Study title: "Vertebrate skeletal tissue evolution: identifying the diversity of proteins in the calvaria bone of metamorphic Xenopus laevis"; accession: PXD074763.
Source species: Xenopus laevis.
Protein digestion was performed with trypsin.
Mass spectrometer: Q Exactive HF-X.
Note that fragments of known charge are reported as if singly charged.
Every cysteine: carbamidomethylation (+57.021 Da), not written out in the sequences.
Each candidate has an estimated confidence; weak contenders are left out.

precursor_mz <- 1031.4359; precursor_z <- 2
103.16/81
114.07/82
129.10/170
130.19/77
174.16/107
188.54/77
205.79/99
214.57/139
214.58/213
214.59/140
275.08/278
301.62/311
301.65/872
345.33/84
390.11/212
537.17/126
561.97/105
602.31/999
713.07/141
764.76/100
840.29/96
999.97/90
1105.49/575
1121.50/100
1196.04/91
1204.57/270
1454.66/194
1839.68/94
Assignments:
602.31	y6
1105.49	y11
275.08	b2
1204.57	y12
390.11	b3
1454.66	y14
129.10	y1-H2O
537.17	b4
840.29	b7-H2O
Peptide: NCDFASYVGQSCAPGSDVK - 0.90
Chemical formula: C85H128N24O32S2
Theoretical neutral mass: 2060.8568 Da
Mass error: +0.2 ppm
Share of listed intensity explained: 49%
Bond coverage: 7 of 18
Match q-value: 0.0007